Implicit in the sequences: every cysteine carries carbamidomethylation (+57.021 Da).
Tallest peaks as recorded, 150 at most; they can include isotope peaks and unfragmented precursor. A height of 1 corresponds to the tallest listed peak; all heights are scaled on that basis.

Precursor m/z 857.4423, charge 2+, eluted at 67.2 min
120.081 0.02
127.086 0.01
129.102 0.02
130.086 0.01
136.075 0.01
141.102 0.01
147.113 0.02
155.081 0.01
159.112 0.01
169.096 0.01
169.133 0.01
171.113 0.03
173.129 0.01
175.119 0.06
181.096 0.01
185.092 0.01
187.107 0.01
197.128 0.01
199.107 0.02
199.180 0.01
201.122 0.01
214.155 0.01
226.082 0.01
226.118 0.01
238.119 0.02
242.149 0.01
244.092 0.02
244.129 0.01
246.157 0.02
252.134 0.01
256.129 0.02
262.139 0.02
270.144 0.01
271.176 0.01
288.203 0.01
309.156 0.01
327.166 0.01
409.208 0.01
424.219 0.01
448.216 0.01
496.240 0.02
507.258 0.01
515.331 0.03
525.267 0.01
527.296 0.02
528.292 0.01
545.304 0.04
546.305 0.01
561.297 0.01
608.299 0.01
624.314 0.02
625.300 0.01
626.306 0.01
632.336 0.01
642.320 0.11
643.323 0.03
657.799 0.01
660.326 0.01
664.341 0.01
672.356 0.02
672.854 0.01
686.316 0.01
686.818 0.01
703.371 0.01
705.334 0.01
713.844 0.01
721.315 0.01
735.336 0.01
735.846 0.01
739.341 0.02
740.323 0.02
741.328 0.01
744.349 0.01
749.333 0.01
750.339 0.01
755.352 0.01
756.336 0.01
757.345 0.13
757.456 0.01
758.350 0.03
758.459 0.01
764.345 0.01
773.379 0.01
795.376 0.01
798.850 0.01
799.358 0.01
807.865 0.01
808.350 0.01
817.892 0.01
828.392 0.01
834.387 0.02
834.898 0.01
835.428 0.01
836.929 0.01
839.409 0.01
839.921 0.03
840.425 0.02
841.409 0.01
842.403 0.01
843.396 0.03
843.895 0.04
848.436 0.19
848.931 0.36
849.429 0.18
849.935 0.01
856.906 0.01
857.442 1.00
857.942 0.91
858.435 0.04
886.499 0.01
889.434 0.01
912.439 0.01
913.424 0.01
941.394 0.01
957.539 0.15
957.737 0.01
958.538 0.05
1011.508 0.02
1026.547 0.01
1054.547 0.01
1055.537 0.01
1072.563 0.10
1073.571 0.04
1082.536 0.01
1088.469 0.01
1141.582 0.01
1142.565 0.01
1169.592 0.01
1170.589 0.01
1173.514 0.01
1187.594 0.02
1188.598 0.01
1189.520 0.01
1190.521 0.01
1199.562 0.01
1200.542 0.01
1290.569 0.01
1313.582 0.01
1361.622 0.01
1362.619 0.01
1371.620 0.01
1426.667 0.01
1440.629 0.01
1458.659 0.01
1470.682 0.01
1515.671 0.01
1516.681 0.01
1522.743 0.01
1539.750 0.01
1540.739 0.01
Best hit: QLERDN[+0.9840]AELENLIR
Probability correct: 0.99
Also possible: n/a
Monoisotopic mass: 1712.8693 Da
Intensity explained: 78%
Residues the ladder does not order: Q1-L2, L9-E10
Assigned peaks: 175.119 y1, 214.155 a2, 226.082 int(EN-18), 242.149 b2, 244.092 int(EN), 271.176 y2-17, 288.203 y2, 515.331 y4, 527.296 b4, 624.314 b5-18, 625.300 b5-17, 626.306 b5-17 13C, 642.320 b5, 643.323 b5 13C, 672.356 y11(2+), 672.854 y11(2+) 13C, 705.334 b12-17(2+), 713.844 b12(2+), 739.341 b6-18, 740.323 b6-17, 741.328 b6-17 13C, 757.345 b6, 757.456 y6, 758.350 b6 13C, 758.459 y6 13C, 828.392 b7, 848.436 prec-18(2+), 848.931 prec-17(2+), 849.429 prec-17(2+) 13C, 849.935 prec-17(2+) 13C2, 857.442 prec(2+), 857.942 prec(2+) 13C, 886.499 y7, 957.539 y8, 958.538 y8 13C, 1054.547 y9-18, 1055.537 y9-17, 1072.563 y9, 1073.571 y9 13C, 1169.592 y10-18, 1170.589 y10-18 13C, 1187.594 y10, 1188.598 y10 13C, 1199.562 b10, 1313.582 b11, 1426.667 b12, 1522.743 b13-17, 1539.750 b13

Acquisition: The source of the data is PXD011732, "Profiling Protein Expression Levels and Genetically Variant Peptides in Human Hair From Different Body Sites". This one is from Homo sapiens. The proteins underwent trypsin digestion. Mass spectrometer Q Exactive, fragmentation HCD.